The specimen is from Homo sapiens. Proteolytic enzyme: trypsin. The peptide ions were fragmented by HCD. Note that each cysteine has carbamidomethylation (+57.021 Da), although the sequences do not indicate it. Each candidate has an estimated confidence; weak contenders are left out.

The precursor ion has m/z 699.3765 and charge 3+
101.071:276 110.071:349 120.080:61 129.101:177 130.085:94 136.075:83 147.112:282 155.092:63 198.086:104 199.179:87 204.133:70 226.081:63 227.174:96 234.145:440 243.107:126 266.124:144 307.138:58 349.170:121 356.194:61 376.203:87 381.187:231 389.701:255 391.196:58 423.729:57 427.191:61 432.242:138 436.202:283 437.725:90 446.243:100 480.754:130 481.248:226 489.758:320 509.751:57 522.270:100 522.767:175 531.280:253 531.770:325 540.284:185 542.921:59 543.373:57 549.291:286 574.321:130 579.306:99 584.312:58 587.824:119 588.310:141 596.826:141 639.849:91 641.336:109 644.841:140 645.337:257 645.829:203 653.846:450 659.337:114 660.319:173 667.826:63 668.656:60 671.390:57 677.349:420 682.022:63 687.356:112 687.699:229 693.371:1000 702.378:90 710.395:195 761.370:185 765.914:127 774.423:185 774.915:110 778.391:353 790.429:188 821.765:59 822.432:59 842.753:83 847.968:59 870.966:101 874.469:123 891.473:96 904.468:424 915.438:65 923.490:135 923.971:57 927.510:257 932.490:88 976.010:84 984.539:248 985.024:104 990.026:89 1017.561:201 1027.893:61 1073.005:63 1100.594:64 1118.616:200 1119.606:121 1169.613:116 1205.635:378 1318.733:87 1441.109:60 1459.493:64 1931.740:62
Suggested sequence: QNLERHISTLNIQLSDSK
Confidence in the match: very high, 99%
Chemical formula: C88H150N28O31
Precursor mass error: +2.6 ppm
Explained intensity: 73%
Cleavages seen: 16 of 17
Species: Homo sapiens
Stretches of unproven order: E4-R5
Peak annotations:
147.112  y1
234.145  y2
349.170  y3
436.202  y4
549.291  y5
677.349  y6
790.429  y7
904.468  y8
1017.561  y9
1118.616  y10
1205.635  y11
1318.733  y12
870.966  y15++
927.510  y16++
984.539  y17++
243.107  b2
356.194  b3
641.336  b5
778.391  b6
389.701  b6++
891.473  b7
446.243  b7++
489.758  b8++
540.284  b9++
596.826  b10++
653.846  b11++
710.395  b12++
774.423  b13++
874.469  b15++
129.101  y1-H2O
130.085  y1-NH3
531.280  y5-H2O
659.337  y6-H2O
660.319  y6-NH3
1100.594  y10-H2O
976.010  y17-NH3++
226.081  b2-NH3
761.370  b6-NH3
381.187  b6-NH3++
437.725  b7-NH3++
480.754  b8-H2O++
481.248  b8-NH3++
531.770  b9-NH3++
587.824  b10-H2O++
588.310  b10-NH3++
644.841  b11-H2O++
645.337  b11-NH3++
765.914  b13-NH3++
822.432  b14-NH3++
923.490  b16-NH3++
101.071  a1
693.371  precursor-H2O+++
110.071  imm. H